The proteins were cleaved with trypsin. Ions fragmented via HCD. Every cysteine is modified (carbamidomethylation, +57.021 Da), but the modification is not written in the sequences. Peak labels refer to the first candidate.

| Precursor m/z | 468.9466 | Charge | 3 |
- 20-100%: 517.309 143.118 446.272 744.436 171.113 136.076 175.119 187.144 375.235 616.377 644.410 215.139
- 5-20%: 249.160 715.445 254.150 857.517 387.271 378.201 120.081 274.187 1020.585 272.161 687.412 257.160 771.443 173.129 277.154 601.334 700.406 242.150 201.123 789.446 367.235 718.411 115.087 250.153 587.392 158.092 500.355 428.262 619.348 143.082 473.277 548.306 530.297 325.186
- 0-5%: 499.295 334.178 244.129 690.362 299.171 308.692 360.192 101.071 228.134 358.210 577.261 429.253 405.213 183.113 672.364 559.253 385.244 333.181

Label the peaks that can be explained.
internal-AA-28 at 115.087, Y immonium at 136.076, internal-AA at 143.082, a2 at 143.118, y1-17 at 158.092, b2 at 171.113, internal-VT-28 at 173.129, y1 at 175.119, internal-VT-18 at 183.113, internal-TL-28 at 187.144, internal-VT at 201.123, internal-TL at 215.139, internal-GAV at 228.134, internal-LGA at 242.150, internal-AAT at 244.129, internal-LY-28 at 249.160, y5-18(2+) at 250.153, b3-18 at 254.150, y2-17 at 257.160, b3 at 272.161, y2 at 274.187, internal-LY at 277.154, internal-GAVA at 299.171, y6(2+) at 308.692, internal-YLG at 334.178, y3-17 at 358.210, internal-TLY-18 at 360.192, b4-18 at 367.235, y3 at 375.235, internal-TLY at 378.201, b4 at 385.244, internal-YLGA at 405.213, y4-18 at 428.262, y4 at 446.272, y5-18 at 499.295, y5 at 517.309, b5-18 at 530.297, b5 at 548.306, y6 at 616.377, y7 at 687.412, b7-18 at 700.406, b7 at 718.411, y8 at 744.436, b8-18 at 771.443, b8 at 789.446, y9 at 857.517, y10 at 1020.585

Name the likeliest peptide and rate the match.
1. AVTLYLGAVAATVR [firm]

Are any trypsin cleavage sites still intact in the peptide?
No.

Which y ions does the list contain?
y1, y2, y3, y4, y5, y6, y7, y8, y9 and y10.

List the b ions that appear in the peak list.
b2, b3, b4, b5, b7 and b8.